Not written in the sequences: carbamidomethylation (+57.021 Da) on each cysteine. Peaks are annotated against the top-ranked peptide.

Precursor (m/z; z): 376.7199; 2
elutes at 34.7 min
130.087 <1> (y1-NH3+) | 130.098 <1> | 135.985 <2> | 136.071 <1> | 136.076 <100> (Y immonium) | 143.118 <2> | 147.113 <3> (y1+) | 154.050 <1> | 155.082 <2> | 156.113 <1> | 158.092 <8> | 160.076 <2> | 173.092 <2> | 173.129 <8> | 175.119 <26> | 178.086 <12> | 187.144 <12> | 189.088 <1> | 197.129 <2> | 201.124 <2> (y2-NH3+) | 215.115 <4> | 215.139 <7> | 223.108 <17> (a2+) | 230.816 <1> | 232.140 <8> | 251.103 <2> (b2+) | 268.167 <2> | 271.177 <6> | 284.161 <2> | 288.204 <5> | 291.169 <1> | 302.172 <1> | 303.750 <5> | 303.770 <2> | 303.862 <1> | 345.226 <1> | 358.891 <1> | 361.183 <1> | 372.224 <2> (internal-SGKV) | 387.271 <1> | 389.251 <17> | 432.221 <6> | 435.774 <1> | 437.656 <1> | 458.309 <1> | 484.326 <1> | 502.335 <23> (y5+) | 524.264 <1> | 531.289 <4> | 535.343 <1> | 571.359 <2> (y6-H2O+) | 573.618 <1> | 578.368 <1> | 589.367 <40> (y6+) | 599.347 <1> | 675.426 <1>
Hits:
1. YSGKVAK (about even, 60%)

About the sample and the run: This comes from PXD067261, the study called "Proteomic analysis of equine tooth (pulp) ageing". Sample origin: Equus caballus. Label-free proteomics of horse cheek tooth dental pulp to characterise protein changes with ageing and dental disease. Teeth came from mature adult, old healthy and diseased (apical infection) horses, with old healthy teeth as age-matched controls for disease. Sample conditions: material: dental pulp of cheek tooth; extract: guanidine hydrochloride extract. The proteins underwent trypsin digestion. Run on Q Exactive HF.